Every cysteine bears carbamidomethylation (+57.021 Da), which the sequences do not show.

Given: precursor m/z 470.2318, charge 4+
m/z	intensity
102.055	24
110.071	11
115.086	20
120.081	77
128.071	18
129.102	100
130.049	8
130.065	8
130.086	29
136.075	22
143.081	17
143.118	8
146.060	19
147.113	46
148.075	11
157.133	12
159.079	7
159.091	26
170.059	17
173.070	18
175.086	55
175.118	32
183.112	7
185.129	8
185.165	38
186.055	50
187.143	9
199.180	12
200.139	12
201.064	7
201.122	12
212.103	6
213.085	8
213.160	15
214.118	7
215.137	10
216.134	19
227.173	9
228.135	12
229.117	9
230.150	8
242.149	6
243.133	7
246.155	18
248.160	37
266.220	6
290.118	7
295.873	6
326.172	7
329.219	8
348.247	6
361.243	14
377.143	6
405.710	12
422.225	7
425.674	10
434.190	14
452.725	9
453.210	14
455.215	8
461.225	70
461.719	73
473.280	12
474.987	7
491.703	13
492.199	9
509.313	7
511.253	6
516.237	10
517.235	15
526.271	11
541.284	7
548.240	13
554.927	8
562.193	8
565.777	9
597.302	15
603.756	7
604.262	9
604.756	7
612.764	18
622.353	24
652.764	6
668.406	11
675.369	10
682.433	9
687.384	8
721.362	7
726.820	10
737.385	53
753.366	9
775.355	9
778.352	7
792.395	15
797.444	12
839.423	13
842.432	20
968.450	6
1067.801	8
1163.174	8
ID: SKLPDIEIDNNQNLAR and a calcium ion in place of two protons (+37.947 Da), position not fixed by the fragments
Probability correct: 40%
Close rivals: something else, probability 60%
Measured neutral mass: 1876.898 Da
Ions assigned: 102.055 E immonium, 175.118 y1, 216.134 b2, 246.155 y2, 329.219 b3, 473.280 y4, 491.703 y8^2+, 516.237 b9-H2O^2+, 548.240 y9^2+, 603.756 y10-H2O^2+, 604.262 y10-H2O^2+ M+1, 612.764 y10^2+, 726.820 y12^2+, 775.355 y13^2+

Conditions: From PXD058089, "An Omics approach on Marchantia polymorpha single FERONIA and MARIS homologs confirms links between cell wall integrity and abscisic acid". Biological source: Marchantia polymorpha. Recorded for this sample: run type: fraction series; material: thallus with rhizoids; pooled conditions: Tak-1, Tak-2, Mpfer-1, Mpmri-1; extract: strong cation exchange fractionation; fraction: SCX fraction 7. Digestion was done with trypsin. Acquisition: HCD on Q Exactive Plus.